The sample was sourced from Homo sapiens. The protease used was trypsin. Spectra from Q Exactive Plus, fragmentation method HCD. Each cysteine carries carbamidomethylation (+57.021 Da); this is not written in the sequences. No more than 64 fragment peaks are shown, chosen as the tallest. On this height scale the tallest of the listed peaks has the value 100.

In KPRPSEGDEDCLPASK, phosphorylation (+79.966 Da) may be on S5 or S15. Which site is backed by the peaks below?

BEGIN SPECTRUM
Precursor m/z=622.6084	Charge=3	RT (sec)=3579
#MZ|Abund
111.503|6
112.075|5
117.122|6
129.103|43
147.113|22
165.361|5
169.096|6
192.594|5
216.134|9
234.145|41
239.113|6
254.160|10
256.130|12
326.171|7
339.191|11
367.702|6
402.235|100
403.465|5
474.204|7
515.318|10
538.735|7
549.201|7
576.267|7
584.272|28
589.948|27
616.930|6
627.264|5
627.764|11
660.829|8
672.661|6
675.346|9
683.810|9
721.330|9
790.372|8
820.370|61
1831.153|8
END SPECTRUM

S5 is the site: KPRPS[+79.9663]EGDEDCLPASK. Take y(2) at 234.145, y(4) at 402.235 and y(5) at 515.318: this evidence fits S5 and not S15.

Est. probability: 99%
What each peak is:
147.113,y(1)
234.145,y(2)
402.235,y(4)
515.318,y(5)
675.346,y(6)
790.372,y(7)
474.204,b(8)++
129.103,y(1)-H2O
216.134,y(2)-H2O
820.370,y(15)-H3PO4++
339.191,b(6)-H3PO4++
367.702,b(7)-H3PO4++
627.264,b(11)-H3PO4++
683.810,b(12)-H3PO4++
589.948,precursor-H3PO4+++
616.930,precursor-NH3+++
169.096,internal-PA
254.160,internal-PR
256.130,internal-PAS